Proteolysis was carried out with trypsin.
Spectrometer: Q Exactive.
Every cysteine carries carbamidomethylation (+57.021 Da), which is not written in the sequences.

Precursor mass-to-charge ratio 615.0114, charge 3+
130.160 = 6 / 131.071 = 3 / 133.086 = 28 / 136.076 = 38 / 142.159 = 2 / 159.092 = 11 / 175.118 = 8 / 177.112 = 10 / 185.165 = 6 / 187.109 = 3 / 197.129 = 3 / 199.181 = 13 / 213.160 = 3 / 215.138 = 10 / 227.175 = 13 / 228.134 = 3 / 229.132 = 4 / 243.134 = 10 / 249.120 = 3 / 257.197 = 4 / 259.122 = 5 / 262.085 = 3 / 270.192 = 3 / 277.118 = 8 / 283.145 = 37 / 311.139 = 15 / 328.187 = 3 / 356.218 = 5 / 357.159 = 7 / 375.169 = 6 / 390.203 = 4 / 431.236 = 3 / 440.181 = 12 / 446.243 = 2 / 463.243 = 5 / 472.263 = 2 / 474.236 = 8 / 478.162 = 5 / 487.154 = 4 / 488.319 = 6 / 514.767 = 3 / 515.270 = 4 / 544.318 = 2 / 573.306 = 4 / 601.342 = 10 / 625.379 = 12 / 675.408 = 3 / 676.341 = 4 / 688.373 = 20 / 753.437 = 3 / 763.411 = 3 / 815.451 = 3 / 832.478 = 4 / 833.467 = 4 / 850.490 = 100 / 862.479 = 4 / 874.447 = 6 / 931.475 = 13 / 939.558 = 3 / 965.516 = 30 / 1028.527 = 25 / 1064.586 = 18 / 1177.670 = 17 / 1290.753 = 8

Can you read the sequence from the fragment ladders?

The precursor at m/z 615.0114, charge 3+, has a neutral mass of 1842.012 Da.

The y series is read from the C-terminus and starts from water plus a proton (19.018):
y1 175.118: +156.100 = R
y? 488.319: +313.201 = an unresolved gap
y? 625.379: +137.060 = H
y? 753.437: +128.058 = Q
y? 850.490: +97.053 = P
y? 965.516: +115.026 = D
y? 1064.586: +99.070 = V
y? 1177.670: +113.084 = L/I
y? 1290.753: +113.083 = L/I
From the final y ion to the full peptide (MH+): 552.27 = an unresolved gap

The b ions, taken from the N-terminus, build up from a proton (1.007):
b2 311.139: +310.132 = a gap that could be F + Y
b3 440.181: +129.042 = E

Given the precursor mass, the b ion at 440.181 and the y ion at 1290.753 break bonds that are 113.09 apart: L/I

So far the sequence reads [310.132 Da]ELLLVDPQH[313.201 Da]R, with masses in place of the unread parts. Read L as L or I.

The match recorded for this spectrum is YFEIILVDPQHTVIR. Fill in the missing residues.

YF accounts for the 310.132 gap (calc. 310.132).
TVI accounts for the 313.201 gap (calc. 313.200).
Calculated mass 1842.004 Da; observed 1842.012 Da.

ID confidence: 99%
Fragment assignments: 136.076 Y immonium | 175.118 y1 | 185.165 int. LV-CO | 199.181 int. II-CO | 213.160 int. LV | 215.138 int. EI-CO | 227.175 int. II | 243.134 int. EI | 270.192 y2-H2O | 277.118 int. FE | 283.145 a2 | 311.139 b2 | 328.187 int. LVD | 356.218 int. EII | 390.203 int. FEI | 440.181 b3 | 488.319 y4 | 625.379 y5 | 753.437 y6 | 832.478 y7-H2O | 833.467 y7-NH3 | 850.490 y7 | 965.516 y8 | 1064.586 y9 | 1177.670 y10 | 1290.753 y11